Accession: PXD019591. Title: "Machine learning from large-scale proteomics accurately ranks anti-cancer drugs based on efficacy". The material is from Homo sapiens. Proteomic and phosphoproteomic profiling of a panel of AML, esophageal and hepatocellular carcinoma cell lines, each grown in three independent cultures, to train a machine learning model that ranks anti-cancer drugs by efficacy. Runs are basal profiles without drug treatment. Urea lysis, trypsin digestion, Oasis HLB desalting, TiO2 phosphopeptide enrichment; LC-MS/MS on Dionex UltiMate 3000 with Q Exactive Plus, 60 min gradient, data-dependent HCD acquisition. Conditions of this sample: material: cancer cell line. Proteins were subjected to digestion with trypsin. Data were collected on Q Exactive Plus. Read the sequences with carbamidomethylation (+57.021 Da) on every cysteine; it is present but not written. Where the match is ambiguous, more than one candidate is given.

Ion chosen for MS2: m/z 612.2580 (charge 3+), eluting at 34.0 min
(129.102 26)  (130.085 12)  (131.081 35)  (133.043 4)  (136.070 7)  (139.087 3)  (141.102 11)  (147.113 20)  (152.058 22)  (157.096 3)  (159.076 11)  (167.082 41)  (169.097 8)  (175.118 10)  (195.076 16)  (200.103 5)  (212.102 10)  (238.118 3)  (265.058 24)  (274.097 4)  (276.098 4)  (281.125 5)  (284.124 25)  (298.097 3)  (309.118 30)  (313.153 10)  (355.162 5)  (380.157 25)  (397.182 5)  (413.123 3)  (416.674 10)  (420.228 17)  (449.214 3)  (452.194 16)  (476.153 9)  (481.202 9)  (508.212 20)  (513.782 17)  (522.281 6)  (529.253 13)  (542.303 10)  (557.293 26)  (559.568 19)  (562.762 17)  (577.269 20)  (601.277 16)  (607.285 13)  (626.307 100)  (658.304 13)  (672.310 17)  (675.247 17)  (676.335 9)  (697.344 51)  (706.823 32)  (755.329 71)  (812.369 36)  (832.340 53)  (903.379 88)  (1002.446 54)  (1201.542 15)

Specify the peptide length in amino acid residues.
Residue count: 16.

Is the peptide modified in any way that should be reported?
Yes, it is modified: phosphorylation on S4.

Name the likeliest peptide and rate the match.
1) SAPS(ph)PNAQVACDHCLK [0.95]

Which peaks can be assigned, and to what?
y1-H2O	129.102
y1-NH3	130.085
a2	131.081
immonium C(cam)	133.043
y1	147.113
b2	159.076
b3-H2O	238.118
int CDH	413.123
y6²⁺	416.674
y3	420.228
y7²⁺	452.194
int PS(ph)PN	476.153
y4	557.293
y14³⁺	559.568
y10²⁺	601.277
b7-H3PO4	607.285
y11²⁺	658.304
y5	672.310
int PS(ph)PNAQ	675.247
y12²⁺	706.823
y6	832.340
y7	903.379
y8	1002.446
y10	1201.542